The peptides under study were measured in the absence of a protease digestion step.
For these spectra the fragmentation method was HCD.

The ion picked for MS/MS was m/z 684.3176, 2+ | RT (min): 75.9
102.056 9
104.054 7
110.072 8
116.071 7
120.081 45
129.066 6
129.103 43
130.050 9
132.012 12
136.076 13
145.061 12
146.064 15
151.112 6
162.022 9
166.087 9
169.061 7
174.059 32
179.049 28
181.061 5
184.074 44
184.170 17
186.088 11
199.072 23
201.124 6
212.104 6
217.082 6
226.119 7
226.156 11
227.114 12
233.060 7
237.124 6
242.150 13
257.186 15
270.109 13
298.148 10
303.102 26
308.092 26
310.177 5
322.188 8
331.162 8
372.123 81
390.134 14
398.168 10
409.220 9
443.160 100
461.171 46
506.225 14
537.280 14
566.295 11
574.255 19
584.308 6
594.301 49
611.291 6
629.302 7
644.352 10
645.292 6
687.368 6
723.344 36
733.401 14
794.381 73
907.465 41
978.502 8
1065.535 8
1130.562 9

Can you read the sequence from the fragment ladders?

With a charge of 2+, the precursor at m/z 684.3176 amounts to 1366.621 Da as a neutral molecule.

Start at 19.018 (water plus a proton) and follow the y series from the C-terminus:
y1 166.087: +147.069 = F
y2 322.188: +156.101 = R
y3 409.220: +87.032 = S
y ion 537.280: +128.060 = maybe Q, or A + G; order not shown
y ion 594.301: +57.021 = G
y ion 723.344: +129.043 = E
y ion 794.381: +71.037 = A
y ion 907.465: +113.084 = L/I
y ion 978.502: +71.037 = A
y ion 1065.535: +87.033 = S
From: last y ion; to: whole peptide (MH+); difference: 302.09 = a stretch of undetermined residues

For the b series, read from the N-terminus and start from a proton (1.007):
b1 174.059: +173.052 = M with the terminal +42.01
b2 303.102: +129.043 = E
b3 390.134: +87.032 = S
b4 461.171: +71.037 = A
b5 574.255: +113.084 = L/I
b6 645.292: +71.037 = A

That gives (ac)-MESALAEG[128.060 Da]SRF; these steps do not settle the rest. Any L could be I.

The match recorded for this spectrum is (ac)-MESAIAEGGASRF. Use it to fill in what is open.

128.060 Da is GA, whose residues add up to 128.059.
Calculated mass 1366.619 Da; observed 1366.621 Da.

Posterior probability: 0.99
Identified fragments: 102.056: imm E, 104.054: imm M, 120.081: imm F, 129.066: int(GA), 146.064: a1, 166.087: y1, 174.059: b1, 186.088: int(GGA), 199.072: int(ES-H2O), 217.082: int(ES), 303.102: b2, 322.188: y2, 372.123: b3-H2O, 390.134: b3, 409.220: y3, 443.160: b4-H2O, 461.171: b4, 537.280: y5, 574.255: b5, 594.301: y6, 645.292: b6, 723.344: y7, 794.381: y8, 907.465: y9, 978.502: y10, 1065.535: y11